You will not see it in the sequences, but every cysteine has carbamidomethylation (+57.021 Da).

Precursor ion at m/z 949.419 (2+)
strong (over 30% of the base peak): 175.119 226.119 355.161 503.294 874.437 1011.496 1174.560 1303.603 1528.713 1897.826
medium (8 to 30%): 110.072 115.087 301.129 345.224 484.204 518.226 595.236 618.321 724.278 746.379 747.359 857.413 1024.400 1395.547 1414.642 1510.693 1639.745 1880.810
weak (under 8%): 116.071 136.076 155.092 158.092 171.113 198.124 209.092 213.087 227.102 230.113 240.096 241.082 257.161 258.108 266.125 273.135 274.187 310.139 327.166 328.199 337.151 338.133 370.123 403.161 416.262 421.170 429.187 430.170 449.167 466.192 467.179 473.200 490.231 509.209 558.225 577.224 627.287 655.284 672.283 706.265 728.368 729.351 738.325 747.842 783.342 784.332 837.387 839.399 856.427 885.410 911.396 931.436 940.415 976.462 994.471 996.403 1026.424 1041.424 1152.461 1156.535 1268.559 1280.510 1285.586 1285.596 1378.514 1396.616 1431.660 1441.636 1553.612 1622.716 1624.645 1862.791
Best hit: [Gln->pyro-Glu]-QEEPQEYHQQDSAAVR (near certain)
Theoretical neutral mass: 1896.8238 Da
Explained intensity: 86%
Backbone bonds with an ion: 14 of 15
Protein match: HMG domain-containing protein 4 isoform X1 (LOC118280433, A0A9R0DJL9)
Protein positions: 50-65
Stretches of unproven order: Q1-E2
Fragment ions: 110.072 immonium H, 136.076 immonium Y, 158.092 y1-NH3, 171.113 internal AV, 175.119 y1, 198.124 internal PQ-CO, 209.092 internal EP-H2O, 213.087 a2, 226.119 internal PQ, 227.102 internal EP, 230.113 internal SAA, 240.096 internal QE-H2O, 241.082 b2, 257.161 y2-NH3, 258.108 internal QE, 266.125 internal HQ, 273.135 internal YH-CO, 274.187 y2, 301.129 internal YH, 328.199 y3-NH3, 337.151 internal EPQ-H2O, 345.224 y3, 355.161 internal EPQ, 370.123 b3, 403.161 internal QEY-H2O, 416.262 y4, 421.170 internal QEY, 429.187 internal YHQ, 430.170 internal EYH, 449.167 b4-H2O, 467.179 b4, 484.204 internal EEPQ, 503.294 y5, 509.209 internal HQQD, 518.226 internal PQEY, 577.224 b5-H2O, 595.236 b5, 618.321 y6, 655.284 internal PQEYH, 706.265 b6-H2O, 724.278 b6, 728.368 y7-H2O, 729.351 y7-NH3, 746.379 y7, 783.342 internal PQEYHQ, 856.427 y8-H2O, 857.413 y8-NH3, 874.437 y8, 940.415 prec-H2O^2, 994.471 y9-NH3, 996.403 a8, 1011.496 y9, 1024.400 b8, 1152.461 b9, 1174.560 y10, 1280.510 b10, 1285.596 y11-H2O, 1303.603 y11, 1378.514 b11-NH3, 1395.547 b11, 1414.642 y12-NH3, 1431.660 y12, 1510.693 y13-H2O, 1528.713 y13, 1553.612 b13, 1624.645 b14, 1639.745 y14-H2O, 1897.826 prec

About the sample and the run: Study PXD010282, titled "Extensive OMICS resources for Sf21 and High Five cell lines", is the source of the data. Species listed for the study: Spodoptera frugiperda and Trichoplusia ni. Sample details: strain: Sf21; material: cells; extract: tryptic peptides, high pH reversed-phase prefractionated; method: MaxQuant Andromeda peak list, HCD FTMS. The proteins underwent trypsin digestion. Where isotope peaks gave a fragment's charge, it was converted to its singly charged m/z.